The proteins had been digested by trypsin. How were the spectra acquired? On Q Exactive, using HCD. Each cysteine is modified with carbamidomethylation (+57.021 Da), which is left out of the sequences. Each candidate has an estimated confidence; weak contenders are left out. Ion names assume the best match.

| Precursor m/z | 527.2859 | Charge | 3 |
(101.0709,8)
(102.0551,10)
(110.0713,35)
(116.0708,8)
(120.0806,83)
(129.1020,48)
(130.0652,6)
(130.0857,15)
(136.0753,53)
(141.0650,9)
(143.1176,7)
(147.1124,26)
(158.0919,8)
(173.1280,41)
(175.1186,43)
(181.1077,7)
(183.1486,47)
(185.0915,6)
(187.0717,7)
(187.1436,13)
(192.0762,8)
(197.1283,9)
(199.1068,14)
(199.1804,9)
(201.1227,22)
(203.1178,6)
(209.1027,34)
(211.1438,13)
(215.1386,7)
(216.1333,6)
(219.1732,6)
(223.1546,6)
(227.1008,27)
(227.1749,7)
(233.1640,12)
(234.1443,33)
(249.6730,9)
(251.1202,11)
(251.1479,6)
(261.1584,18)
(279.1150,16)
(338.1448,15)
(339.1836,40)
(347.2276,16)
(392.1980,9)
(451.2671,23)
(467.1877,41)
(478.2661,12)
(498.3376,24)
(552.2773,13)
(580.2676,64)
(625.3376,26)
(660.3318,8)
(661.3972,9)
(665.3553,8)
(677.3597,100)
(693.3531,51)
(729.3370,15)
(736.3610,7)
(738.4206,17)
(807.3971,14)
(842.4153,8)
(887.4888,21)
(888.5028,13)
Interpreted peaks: 102.06 [imm(E)], 110.07 [imm(H)], 136.08 [imm(Y)], 158.09 [y1-NH3], 175.12 [y1], 181.11 [a2], 183.15 [int. IP-CO], 199.11 [int. PE-CO], 199.18 [int. II-CO], 209.10 [b2], 211.14 [int. IP], 227.10 [int. PE], 227.17 [int. II], 338.14 [b3], 339.18 [y5++], 451.27 [y3], 467.19 [b4], 552.28 [a5], 580.27 [b5], 660.33 [y5-NH3], 665.36 [a6], 677.36 [y5], 693.35 [b6], 887.49 [y7]
First choice: AHEEIIPLPELYR
Probability: 99%
PTMs: none; Formula: C73H114N18O21; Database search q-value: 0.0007; Stretches of unproven order: A1-H2, P7-L8, P9-E10, L11-Y12